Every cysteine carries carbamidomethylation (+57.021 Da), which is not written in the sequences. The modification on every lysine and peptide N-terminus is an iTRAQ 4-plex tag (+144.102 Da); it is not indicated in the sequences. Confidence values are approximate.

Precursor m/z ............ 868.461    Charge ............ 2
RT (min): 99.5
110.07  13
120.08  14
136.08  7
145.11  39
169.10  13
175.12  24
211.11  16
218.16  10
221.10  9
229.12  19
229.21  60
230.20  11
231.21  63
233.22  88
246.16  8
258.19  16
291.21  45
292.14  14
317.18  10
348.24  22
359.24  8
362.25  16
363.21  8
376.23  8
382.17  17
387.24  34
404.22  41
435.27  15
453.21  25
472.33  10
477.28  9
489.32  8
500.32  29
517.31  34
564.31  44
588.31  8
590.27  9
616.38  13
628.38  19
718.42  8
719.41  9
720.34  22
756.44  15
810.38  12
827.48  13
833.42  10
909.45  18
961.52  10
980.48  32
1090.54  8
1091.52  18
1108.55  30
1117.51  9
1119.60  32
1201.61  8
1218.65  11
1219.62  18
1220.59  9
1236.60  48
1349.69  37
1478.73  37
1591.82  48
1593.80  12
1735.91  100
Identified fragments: 1735.91 is precursor, 1236.60 is y10, 564.31 is y4, 145.11 is intact tag, 1478.73 is y12, 1349.69 is y11, 387.24 is b2, 980.48 is y8, 1108.55 is y9, 500.32 is b3, 175.12 is y1, 628.38 is b4, 1091.52 is y9-NH3, 909.45 is y7, 258.19 is b1, 756.44 is b5, 435.27 is y3, 120.08 is immonium F, 827.48 is b6, 810.38 is y6, 230.20 is a1, 472.33 is a3, 359.24 is a2, 1090.54 is y9-H2O
Peptide call: LEIQQAVMDEFLR
Estimated probability: 99%
Other contenders: none close
Mods: only the fixed ones
Molecular formula: C74[13C]3H126N19[15N]O23S
Explained intensity: 44%
Backbone bonds with an ion: 10 of 12
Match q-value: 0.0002
Neutral mass: 1734.907 Da
Stretches of unproven order: M8-D9, F11-L12
Apparently also in the isolation window: TSALVSAGWLQEGK, 2+, precursor 867.98. Ions: 291.21 is y1, 348.24 is y2, 404.22 is b3, 477.28 is y3, 517.31 is b4, 616.38 is b5, 718.42 is y5, 961.52 is y7, 1119.60 is y9

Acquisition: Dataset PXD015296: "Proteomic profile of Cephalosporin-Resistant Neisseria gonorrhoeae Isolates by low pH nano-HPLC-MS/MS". Organism of origin: Neisseria gonorrhoeae. The enzyme used for digestion was trypsin. Source instrument: Q Exactive.